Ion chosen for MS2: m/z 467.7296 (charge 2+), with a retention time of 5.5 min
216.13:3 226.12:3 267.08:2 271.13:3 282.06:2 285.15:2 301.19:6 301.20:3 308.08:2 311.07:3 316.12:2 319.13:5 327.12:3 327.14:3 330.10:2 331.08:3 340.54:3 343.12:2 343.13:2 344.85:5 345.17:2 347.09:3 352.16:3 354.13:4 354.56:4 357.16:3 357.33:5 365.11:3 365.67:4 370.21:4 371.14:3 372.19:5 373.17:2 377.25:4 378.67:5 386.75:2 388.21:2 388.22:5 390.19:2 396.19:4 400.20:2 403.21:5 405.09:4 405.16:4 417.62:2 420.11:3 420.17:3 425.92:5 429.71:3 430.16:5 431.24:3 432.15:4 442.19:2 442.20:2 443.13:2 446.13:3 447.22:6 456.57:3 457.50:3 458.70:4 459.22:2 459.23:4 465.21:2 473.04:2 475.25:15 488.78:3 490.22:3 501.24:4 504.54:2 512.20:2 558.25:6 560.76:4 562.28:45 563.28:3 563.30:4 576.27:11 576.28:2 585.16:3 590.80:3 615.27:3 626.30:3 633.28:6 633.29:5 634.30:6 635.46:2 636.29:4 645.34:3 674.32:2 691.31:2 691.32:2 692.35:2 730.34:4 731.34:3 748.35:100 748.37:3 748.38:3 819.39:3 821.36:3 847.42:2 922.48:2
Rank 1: SVGESSSKGP, 0.99
PTMs: none; Calculated mass: 933.4403 Da; Precursor mass error: +4.6 ppm; Intensity explained: 42%; Backbone bonds with an ion: 7 of 9; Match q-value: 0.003; Source protein: Keratin, type I cytoskeletal 10 (KRT10, P13645); Residues: 573-582; Species: Homo sapiens; Observed mass: 933.445 Da; Order taken from the database: G3-E4, K8-G9
Peak assignments: a3 216.13 | b3-H2O 226.12 | y3 301.19 | a4 345.17 | y8-H2O²⁺ 365.67 | y4-H2O 370.21 | b4 373.17 | y4 388.22 | b5-H2O 442.19 | y5 475.25 | y6 562.28 | y8-H2O 730.34 | y8 748.35 | b9 819.39 | y9 847.42

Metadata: The sample under study is from Mus musculus. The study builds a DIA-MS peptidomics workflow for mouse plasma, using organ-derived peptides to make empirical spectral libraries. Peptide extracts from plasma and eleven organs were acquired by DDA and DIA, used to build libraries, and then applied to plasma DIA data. Recorded for this sample: material: plasma; extract: endogenous peptide extract. These peptides were analyzed without prior protease digestion. Instrument | timsTOF HT.